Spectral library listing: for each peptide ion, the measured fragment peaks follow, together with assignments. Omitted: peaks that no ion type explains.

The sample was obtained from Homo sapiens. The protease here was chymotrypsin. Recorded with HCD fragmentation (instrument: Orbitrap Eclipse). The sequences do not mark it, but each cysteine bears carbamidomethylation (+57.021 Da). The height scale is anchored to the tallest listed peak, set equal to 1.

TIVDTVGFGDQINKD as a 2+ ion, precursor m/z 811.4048
120.081 Th / 0.053 F immonium
173.129 Th / 0.085 int(TV-CO)
187.144 Th / 1.000 a(2)
197.128 Th / 0.037 b(2)-H2O
201.123 Th / 0.094 int(TV)
215.102 Th / 0.057 int(VD)
215.139 Th / 0.747 b(2)
217.082 Th / 0.040 int(DT)
242.151 Th / 0.043 int(QI)
243.145 Th / 0.061 int(NK)
258.144 Th / 0.063 int(TVG)
262.140 Th / 0.083 y(2)
298.140 Th / 0.177 int(VDT-H2O)
301.115 Th / 0.057 int(GDQ)
314.208 Th / 0.066 b(3)
316.151 Th / 0.116 int(VDT)
356.230 Th / 0.101 int(INK)
376.183 Th / 0.174 y(3)
414.200 Th / 0.036 int(GDQI)
429.235 Th / 0.059 b(4)
489.261 Th / 0.057 y(4)
512.272 Th / 0.119 b(5)-H2O
530.285 Th / 0.056 b(5)
600.295 Th / 0.090 y(5)-NH3
617.325 Th / 0.116 y(5)
732.342 Th / 0.057 y(6)
789.373 Th / 0.178 y(7)
919.420 Th / 0.052 y(8)-NH3
936.441 Th / 0.139 y(8)
976.437 Th / 0.118 y(9)-NH3
993.462 Th / 0.626 y(9)
1092.527 Th / 0.193 y(10)
1176.563 Th / 0.038 y(11)-NH3
1193.578 Th / 0.182 y(11)
1290.591 Th / 0.044 y(12)-H2O
1291.595 Th / 0.064 y(12)-NH3
1308.601 Th / 0.254 y(12)
1390.650 Th / 0.046 y(13)-NH3
1407.668 Th / 0.280 y(13)
Estimated probability: 0.99

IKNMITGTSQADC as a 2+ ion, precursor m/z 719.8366
133.043 Th / 0.190 C(cam) immonium
179.049 Th / 1.000 y(1)
242.187 Th / 0.140 b(2)
276.066 Th / 0.110 y(2)-H2O
287.136 Th / 0.089 int(SQA)
294.077 Th / 0.674 y(2)
315.131 Th / 0.075 int(QAD)
317.146 Th / 0.051 int(TSQ)
347.103 Th / 0.056 y(3)-H2O
356.230 Th / 0.125 b(3)
359.176 Th / 0.223 int(NMI)
365.114 Th / 0.166 y(3)
460.225 Th / 0.063 int(NMIT)
470.246 Th / 0.091 b(4)-NH3
487.274 Th / 0.186 b(4)
493.172 Th / 0.047 y(4)
572.364 Th / 0.068 a(5)
580.203 Th / 0.059 y(5)
600.359 Th / 0.179 b(5)
701.404 Th / 0.126 b(6)
738.278 Th / 0.053 y(7)
839.328 Th / 0.079 y(8)
841.455 Th / 0.072 b(8)-H2O
859.476 Th / 0.072 b(8)
946.514 Th / 0.047 b(9)
1074.563 Th / 0.069 b(10)
1145.604 Th / 0.049 b(11)
1260.641 Th / 0.118 b(12)
Estimated probability: 0.99